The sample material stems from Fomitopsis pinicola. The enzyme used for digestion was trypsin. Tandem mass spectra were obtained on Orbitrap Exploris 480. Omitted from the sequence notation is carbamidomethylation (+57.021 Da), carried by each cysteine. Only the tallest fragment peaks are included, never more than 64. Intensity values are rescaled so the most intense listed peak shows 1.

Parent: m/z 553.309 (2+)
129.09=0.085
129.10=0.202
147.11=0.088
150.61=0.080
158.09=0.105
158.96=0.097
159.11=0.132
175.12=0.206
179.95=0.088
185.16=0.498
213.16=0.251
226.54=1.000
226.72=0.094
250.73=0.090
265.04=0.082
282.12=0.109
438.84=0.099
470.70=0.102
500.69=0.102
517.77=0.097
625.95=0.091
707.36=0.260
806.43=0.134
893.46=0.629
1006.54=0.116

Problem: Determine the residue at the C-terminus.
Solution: Lysine (K).

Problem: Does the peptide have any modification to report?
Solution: None.

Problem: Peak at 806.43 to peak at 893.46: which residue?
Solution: A residue mass of 87.03, that of serine (S), matches the observed gap of 87.03.

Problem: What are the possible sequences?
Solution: VLSVSSEGTVK
Certainty: 99%

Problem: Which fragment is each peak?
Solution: y1-H2O at 129.10, y1 at 147.11, a2 at 185.16, b2 at 213.16, y7 at 707.36, y8 at 806.43, y9 at 893.46, y10 at 1006.54

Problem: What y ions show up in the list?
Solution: y1, y7, y8, y9 and y10.

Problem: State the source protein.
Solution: WD40 repeat-like protein (DAEQUDRAFT_727759, A0A165PUI3, Daedalea quercina), residues 328 to 338; the same sequence is also encoded elsewhere (other genes: 1).

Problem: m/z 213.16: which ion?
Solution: The signal at m/z 213.16 corresponds to b2, namely the first 2 residues (VL), charge 1+.

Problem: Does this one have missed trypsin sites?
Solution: None were missed.